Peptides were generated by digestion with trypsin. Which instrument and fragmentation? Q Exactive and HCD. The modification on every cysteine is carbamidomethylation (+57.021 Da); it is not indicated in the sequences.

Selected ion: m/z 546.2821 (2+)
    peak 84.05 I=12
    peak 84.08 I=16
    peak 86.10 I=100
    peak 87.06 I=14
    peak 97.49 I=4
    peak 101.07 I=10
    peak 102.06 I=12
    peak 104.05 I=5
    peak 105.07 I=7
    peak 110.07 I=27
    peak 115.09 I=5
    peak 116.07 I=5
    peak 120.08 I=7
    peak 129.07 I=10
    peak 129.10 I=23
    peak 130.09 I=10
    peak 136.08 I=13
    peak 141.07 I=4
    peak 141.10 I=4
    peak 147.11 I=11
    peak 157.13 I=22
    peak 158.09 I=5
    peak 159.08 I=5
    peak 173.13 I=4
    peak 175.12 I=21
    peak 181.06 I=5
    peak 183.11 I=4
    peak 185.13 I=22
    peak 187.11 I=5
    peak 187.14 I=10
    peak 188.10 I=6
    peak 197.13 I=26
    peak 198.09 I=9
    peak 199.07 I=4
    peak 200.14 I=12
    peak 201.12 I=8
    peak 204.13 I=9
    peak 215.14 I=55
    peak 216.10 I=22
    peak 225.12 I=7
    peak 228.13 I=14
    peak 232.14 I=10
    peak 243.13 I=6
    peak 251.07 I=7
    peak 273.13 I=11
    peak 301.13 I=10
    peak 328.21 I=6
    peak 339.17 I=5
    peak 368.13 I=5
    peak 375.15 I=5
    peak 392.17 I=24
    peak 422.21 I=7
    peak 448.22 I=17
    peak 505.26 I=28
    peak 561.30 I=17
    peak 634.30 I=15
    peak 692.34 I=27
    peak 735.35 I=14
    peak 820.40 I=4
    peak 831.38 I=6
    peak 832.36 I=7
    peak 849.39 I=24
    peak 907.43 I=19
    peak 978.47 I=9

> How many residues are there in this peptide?
Residue count: 10.

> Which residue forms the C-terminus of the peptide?
R, arginine.

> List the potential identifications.
IASQMISEGR (confidence 0.99)

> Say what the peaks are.
84.05  immonium E-H2O
86.10  immonium L/I
101.07  immonium Q
102.06  immonium E
104.05  immonium M
157.13  a2+
158.09  y1-NH3+
175.12  y1+
185.13  b2+
232.14  y2+
448.22  y4+
561.30  y5+
692.34  y6+
820.40  y7+
907.43  y8+
978.47  y9+